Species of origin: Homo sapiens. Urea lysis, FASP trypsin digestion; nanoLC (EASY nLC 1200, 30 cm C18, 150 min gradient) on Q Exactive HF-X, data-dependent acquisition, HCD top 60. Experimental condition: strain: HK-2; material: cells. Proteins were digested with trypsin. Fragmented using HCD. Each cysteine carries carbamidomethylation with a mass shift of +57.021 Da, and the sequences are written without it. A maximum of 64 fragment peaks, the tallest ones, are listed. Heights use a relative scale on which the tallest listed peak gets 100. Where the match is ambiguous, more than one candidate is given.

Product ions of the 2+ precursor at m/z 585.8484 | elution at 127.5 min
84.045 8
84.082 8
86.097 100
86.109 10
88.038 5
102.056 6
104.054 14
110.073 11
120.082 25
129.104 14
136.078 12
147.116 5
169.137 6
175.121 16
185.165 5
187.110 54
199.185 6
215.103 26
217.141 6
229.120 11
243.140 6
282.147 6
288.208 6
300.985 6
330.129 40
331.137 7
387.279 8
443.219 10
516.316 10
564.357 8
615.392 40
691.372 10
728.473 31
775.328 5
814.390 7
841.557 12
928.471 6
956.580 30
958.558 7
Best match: DVDLIVEVLR, confident, 99%
Modifications: none | Theoretical neutral mass: 1169.6656 Da | Precursor mass error: +14.2 ppm | Matched intensity: 69% | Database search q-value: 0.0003 | Source protein: La-related protein 4B (LARP4B, Q92615) | Precursor neutral mass: 1169.682 Da | Residues the ladder does not order: D1-V2
What each peak is:
84.05 imm E-H2O
86.10 imm L/I
88.04 a1+
102.06 imm E
175.12 y1+
187.11 a2+
215.10 b2+
229.12 internal DL
288.21 y2+
330.13 b3+
387.28 y3+
443.22 b4+
516.32 y4+
615.39 y5+
728.47 y6+
841.56 y7+
956.58 y8+